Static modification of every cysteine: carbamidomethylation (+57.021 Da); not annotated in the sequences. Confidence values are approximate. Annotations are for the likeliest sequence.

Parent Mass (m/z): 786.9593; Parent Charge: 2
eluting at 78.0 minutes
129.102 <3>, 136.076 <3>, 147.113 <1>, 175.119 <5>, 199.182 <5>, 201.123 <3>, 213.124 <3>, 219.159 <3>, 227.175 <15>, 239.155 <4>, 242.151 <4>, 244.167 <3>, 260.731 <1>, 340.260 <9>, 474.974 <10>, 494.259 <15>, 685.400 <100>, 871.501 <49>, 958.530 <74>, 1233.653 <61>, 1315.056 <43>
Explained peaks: y1 175.119, y7 685.400, y9 871.501, y10 958.530, y12 1233.653, b2 227.175, b3 340.260, a2 199.182, int. SL 201.123
Ranked matches:
1. LLLFQSSVPSLGVGR (very likely)
Modified residues: none; Formula: C72H121N19O20; Monoisotopic mass: 1571.9035 Da; Mass error: +0.3 ppm; Bonds covered: 6 of 14; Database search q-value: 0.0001; Species: Chlamydomonas reinhardtii; Measured neutral mass: 1571.904 Da

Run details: Organism: Chlamydomonas reinhardtii. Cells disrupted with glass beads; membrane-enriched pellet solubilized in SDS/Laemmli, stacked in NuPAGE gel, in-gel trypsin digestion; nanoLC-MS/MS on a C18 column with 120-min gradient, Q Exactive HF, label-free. Sample conditions: material: cells, membrane-enriched pellet; treatment: control (UV-B blocked); time: 16 h; medium: High Salt Medium. Proteolysis: trypsin. The instrument used was Q Exactive HF.